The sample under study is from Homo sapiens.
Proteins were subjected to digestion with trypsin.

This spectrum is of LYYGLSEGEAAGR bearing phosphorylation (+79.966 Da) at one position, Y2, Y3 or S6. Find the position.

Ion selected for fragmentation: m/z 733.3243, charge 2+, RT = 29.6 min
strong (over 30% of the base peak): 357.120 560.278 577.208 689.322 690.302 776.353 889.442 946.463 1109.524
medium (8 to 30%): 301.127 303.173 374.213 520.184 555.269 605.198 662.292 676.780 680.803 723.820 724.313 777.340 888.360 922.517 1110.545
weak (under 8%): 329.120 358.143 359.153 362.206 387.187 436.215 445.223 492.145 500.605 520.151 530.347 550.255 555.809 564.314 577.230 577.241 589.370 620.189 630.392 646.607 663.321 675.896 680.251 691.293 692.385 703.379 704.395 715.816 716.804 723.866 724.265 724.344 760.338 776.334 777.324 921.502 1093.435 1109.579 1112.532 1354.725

b_2 at 357.120, y_11 2+ at 555.269 and y_11 at 1109.524 can be matched with the modification on Y2, but not with it on Y3. Localization to Y2 is in line with b_2 at 357.120, y_8 at 776.353 and y_10 at 946.463; localization to S6 is not. The site turns out to be Y2: LY[+79.9663]YGLSEGEAAGR.

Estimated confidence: confident
Fragment annotation:
m/z 303.17: y_3
m/z 329.12: a_2
m/z 357.12: b_2
m/z 374.21: y_4
m/z 387.19: int(GLSE)
m/z 436.22: y_9-H2O 2+
m/z 445.22: y_9 2+
m/z 520.18: b_3
m/z 555.27: y_11 2+
m/z 560.28: y_6
m/z 577.21: b_4
m/z 662.29: a_5
m/z 676.78: y_12 2+
m/z 689.32: y_7
m/z 690.30: b_5
m/z 724.31: prec-H2O 2+
m/z 776.35: y_8
m/z 777.32: b_6
m/z 888.36: b_7-H2O
m/z 889.44: y_9
m/z 946.46: y_10
m/z 1109.52: y_11